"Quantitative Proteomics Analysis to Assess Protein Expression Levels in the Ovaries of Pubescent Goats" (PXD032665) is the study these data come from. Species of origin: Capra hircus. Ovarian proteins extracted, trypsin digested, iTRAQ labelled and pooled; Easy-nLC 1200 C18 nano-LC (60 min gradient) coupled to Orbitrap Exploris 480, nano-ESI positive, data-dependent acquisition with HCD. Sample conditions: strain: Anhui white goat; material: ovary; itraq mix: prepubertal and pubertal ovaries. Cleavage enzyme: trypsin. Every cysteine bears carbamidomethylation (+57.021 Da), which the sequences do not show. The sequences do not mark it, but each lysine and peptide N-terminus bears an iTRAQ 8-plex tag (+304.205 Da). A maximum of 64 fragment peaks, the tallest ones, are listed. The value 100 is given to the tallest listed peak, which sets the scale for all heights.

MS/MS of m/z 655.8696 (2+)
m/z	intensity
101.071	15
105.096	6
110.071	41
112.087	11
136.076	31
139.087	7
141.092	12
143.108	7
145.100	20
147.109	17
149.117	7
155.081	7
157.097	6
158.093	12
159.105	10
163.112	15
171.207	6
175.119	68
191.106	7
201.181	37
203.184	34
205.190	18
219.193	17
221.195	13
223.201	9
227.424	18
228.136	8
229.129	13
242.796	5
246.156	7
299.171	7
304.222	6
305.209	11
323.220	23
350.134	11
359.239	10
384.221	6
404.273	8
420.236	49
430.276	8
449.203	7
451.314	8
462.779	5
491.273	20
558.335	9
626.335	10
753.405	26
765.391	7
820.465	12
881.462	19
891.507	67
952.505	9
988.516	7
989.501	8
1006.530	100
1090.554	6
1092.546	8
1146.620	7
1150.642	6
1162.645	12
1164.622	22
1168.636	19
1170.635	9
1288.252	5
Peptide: DAYVQALAR
Assignment confidence: very high, 99%
PTMs: only the fixed ones | Matched intensity: 40% | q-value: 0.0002 | Observed mass: 1309.725 Da | Order not fixed by the main ion series: Y3-V4
Peak assignments:
101.071	15	immonium Q
105.096	6	?
110.071	41	?
112.087	11	immonium R-NH3
136.076	31	immonium Y
139.087	7	?
141.092	12	?
143.108	7	?
145.100	20	?
147.109	17	?
149.117	7	?
155.081	7	?
157.097	6	?
158.093	12	y1-NH3+
159.105	10	?
163.112	15	?
171.207	6	?
175.119	68	y1+
191.106	7	?
201.181	37	?
203.184	34	?
205.190	18	?
219.193	17	?
221.195	13	?
223.201	9	?
227.424	18	?
228.136	8	?
229.129	13	y2-NH3+
242.796	5	?
246.156	7	y2+
299.171	7	VQA internal
304.222	6	?
305.209	11	?
323.220	23	?
350.134	11	?
359.239	10	y3+
384.221	6	QALA internal
404.273	8	?
420.236	49	b1+
430.276	8	y4+
449.203	7	?
451.314	8	?
462.779	5	?
491.273	20	b2+
558.335	9	y5+
626.335	10	a3+
753.405	26	b4+
765.391	7	?
820.465	12	y7+
881.462	19	b5+
891.507	67	y8+
952.505	9	b6+
988.516	7	?
989.501	8	?
1006.530	100	?
1090.554	6	?
1092.546	8	?
1146.620	7	?
1150.642	6	?
1162.645	12	?
1164.622	22	?
1168.636	19	?
1170.635	9	?
1288.252	5	?